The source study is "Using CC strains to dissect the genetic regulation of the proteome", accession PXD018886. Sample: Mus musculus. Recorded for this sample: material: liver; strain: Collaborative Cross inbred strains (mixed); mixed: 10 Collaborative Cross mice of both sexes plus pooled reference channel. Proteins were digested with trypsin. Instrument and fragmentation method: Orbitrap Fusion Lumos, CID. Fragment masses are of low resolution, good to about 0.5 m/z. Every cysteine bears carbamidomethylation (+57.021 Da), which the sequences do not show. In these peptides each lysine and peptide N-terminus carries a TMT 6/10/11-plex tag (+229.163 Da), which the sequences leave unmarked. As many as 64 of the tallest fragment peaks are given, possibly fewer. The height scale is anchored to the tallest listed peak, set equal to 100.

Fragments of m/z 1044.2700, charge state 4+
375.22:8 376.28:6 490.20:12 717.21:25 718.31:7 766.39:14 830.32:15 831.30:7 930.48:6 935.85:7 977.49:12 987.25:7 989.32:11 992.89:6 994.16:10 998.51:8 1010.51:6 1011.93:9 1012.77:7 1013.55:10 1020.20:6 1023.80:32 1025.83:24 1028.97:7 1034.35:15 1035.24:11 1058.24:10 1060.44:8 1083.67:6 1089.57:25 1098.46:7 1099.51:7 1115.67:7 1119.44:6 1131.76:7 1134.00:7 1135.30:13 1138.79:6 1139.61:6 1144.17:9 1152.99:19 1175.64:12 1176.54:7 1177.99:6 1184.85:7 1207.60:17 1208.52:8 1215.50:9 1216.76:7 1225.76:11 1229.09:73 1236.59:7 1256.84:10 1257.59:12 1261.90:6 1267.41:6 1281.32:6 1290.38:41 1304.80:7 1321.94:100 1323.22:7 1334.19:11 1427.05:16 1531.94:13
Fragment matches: {"375.22": "y_3", "490.20": "y_4", "717.21": "y_6", "830.32": "y_7", "977.49": "y_8", "1034.35": "y_9", "1135.30": "y_10", "1531.94": "y_14", "766.39": "y_14^2", "998.51": "y_18^2", "1257.59": "b_20^2", "1321.94": "b_21^2", "1427.05": "b_23^2", "718.31": "y_6 13C", "831.30": "y_7 13C", "1035.24": "y_9 13C"}
First choice: ESPLSLYNEELVSM(ox)NVQGDYEPIDATGFININ(deam)SLR
ID confidence: 80%
Competing matches: other - 20%